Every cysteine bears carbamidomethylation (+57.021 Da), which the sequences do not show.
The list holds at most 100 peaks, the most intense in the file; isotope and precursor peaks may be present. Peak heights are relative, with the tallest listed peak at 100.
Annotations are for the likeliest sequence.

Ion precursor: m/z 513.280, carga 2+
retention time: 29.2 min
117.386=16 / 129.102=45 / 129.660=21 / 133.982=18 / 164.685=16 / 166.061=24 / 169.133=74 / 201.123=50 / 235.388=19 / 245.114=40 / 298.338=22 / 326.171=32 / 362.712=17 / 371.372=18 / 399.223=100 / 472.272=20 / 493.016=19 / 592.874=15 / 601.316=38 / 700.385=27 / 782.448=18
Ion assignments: {"245.114": "y2 +PE", "472.272": "y4 +VK", "601.316": "y5 +E", "700.385": "y6 +V", "399.223": "y7(2+) +P", "326.171": "b3 +EVP", "201.123": "a2"}
Proposed peptides:
  EVPVEVKPE: very high, 99%
PTMs: none | Theoretical neutral mass: 1024.5441 Da | Share of listed intensity explained: 47% | Termini: one end was not made by the enzyme | Residues whose order the peaks leave open: E1-V2, V6-K7, P8-E9

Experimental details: Phages purified on CsCl gradient, dialyzed, acetone precipitated, urea denatured, reduced/alkylated, C18 SPE cleanup, overnight trypsin digestion; nano-LC on C18 EasySpray column, 90 min gradient, DDA on Orbitrap Fusion Lumos. Conditions of this sample: organism: Escherichia phage; strain: phi346; material: CsCl-purified phage particles; shiga toxin gene: stx2a present. The digest was prepared with trypsin. Instrument and fragmentation method: Orbitrap Fusion Lumos, HCD.